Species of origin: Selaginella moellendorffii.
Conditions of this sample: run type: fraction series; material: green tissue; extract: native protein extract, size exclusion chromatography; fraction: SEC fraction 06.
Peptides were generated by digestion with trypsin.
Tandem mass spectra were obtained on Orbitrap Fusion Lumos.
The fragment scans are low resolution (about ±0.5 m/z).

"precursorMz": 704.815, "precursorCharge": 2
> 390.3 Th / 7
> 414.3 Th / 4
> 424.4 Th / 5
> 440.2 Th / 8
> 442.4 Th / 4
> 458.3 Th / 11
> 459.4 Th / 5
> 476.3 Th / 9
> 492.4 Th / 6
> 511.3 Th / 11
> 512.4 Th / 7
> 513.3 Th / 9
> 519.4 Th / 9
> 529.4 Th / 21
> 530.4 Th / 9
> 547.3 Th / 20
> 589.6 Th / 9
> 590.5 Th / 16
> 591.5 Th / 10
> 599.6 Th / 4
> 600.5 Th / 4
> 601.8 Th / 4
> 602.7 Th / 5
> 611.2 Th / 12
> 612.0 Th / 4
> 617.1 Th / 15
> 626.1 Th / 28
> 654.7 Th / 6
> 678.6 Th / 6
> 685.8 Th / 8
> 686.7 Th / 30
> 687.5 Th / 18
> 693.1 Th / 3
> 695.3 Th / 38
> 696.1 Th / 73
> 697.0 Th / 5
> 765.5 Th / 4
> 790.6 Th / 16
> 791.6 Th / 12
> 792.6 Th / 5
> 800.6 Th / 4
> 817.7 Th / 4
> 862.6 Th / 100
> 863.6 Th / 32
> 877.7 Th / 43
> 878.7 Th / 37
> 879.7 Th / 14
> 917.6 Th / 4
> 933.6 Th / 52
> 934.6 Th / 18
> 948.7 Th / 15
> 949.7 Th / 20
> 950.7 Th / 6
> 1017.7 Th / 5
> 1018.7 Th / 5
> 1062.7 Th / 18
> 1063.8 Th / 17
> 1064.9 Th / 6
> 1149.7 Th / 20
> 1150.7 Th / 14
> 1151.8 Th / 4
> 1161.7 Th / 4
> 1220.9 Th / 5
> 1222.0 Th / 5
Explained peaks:
- y4, 492.4
- y5 +W, 678.6
- y6 +S, 765.5
- y7 +P, 862.6
- y8 +A, 933.6
- y9 +E, 1062.7
- y10 +S, 1149.7
- y11 2+ +T, 626.1
- b5, 476.3
- b6 +A, 547.3
- b9 +PSW, 917.6
- b11 +DE, 1161.7
- y11-H2O 2+, 617.1
- b5-H2O, 458.3
- b6-H2O, 529.4
- a6, 519.4
- precursor-H2O 2+, 696.1
- b6-H2O 13C, 530.4
- y7 13C, 863.6
- y8 13C, 934.6
- y10 13C, 1150.7
Top hit: SATSEAPSWDETK
Confidence: 99%
Mods: none | Theoretical neutral mass: 1407.6154 Da | Explained intensity: 51% | Cleavages seen: 9 of 12 | Neutral mass: 1407.615 Da | Order not shown by the fragments: S1-A2, D10-E11, T12-K13